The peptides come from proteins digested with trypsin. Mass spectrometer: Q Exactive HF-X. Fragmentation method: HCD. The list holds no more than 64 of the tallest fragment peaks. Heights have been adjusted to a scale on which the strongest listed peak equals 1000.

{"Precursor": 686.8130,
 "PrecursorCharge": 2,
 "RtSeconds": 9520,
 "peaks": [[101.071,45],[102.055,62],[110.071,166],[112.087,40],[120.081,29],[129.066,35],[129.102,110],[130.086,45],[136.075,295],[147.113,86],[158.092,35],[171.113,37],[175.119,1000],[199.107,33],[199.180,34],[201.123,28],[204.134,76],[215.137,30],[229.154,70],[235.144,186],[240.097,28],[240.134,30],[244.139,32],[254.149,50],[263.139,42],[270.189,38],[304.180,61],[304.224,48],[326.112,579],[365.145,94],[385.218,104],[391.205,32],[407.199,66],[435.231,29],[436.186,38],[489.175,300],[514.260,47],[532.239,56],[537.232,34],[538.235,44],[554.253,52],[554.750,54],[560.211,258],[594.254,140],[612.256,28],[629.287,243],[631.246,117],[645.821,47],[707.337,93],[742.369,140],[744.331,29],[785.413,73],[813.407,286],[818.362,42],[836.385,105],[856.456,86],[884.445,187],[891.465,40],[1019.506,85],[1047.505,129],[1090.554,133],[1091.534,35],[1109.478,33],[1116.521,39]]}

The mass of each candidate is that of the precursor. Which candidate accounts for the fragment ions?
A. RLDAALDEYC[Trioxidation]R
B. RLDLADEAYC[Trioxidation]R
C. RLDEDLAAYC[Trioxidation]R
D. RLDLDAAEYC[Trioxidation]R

Candidate C: RLDEDLAAYC[Trioxidation]R. Count of matched b and y ions: 7 for A, 9 for B, 14 for C and 7 for D.

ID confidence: strong
Assigned peaks:
102.055	imm(E)
112.087	imm(R-NH3)
136.075	imm(Y)
158.092	y(1)-NH3+
175.119	y(1)+
270.189	b(2)+
326.112	y(2)+
385.218	b(3)+
489.175	y(3)+
514.260	b(4)+
560.211	y(4)+
612.256	b(5)-NH3+
629.287	b(5)+
631.246	y(5)+
742.369	b(6)+
744.331	y(6)+
785.413	a(7)+
813.407	b(7)+
884.445	b(8)+
1019.506	a(9)+
1047.505	b(9)+